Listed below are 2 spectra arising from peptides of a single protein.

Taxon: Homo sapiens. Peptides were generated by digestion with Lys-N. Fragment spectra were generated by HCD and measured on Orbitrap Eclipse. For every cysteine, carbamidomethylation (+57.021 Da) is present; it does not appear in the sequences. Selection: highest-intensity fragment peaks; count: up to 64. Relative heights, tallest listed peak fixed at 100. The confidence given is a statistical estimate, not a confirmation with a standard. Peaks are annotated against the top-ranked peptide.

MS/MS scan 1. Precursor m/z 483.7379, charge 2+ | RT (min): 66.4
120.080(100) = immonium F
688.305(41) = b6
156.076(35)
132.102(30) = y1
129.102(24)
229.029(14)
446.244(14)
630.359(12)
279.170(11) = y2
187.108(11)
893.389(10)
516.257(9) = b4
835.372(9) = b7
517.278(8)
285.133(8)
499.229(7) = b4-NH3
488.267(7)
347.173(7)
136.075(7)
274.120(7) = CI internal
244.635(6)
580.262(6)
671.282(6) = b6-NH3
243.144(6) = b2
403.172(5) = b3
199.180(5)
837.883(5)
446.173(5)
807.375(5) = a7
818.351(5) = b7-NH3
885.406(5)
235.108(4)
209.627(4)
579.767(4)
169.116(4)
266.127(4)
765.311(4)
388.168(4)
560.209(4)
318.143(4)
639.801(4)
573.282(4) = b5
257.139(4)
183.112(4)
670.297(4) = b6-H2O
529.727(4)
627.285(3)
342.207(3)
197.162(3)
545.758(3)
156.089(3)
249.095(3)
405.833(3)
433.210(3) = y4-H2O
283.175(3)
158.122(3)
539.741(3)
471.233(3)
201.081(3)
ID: KNCIGDFL
Reliability: very strong
Further peaks fit a co-eluting peptide: KAM[+15.9949]VALIDVFHQYSGREGDKH [z=5] - y1 156.08, b3 347.17, b4 446.24, b5 517.28, b6 630.36

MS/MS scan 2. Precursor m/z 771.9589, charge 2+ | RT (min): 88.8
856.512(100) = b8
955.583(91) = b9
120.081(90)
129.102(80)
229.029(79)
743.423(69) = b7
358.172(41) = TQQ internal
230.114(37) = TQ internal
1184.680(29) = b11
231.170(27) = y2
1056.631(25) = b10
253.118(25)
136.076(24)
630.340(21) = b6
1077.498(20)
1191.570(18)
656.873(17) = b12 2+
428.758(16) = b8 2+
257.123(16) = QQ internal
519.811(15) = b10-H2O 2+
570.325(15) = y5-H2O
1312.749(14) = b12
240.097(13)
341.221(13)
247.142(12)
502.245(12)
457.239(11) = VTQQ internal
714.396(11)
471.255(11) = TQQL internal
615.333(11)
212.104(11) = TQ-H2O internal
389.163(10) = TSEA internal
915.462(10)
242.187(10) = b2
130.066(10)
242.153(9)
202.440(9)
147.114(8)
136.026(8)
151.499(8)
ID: KITSEALLVTQQLV
Reliability: very strong

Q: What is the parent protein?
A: Cullin-associated NEDD8-dissociated protein 1 (CAND1, Q86VP6).

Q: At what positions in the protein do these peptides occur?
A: KITSEALLVTQQLV (534-547), KNCIGDFL (1005-1012).

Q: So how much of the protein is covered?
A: 2% (22 of 1230 residues).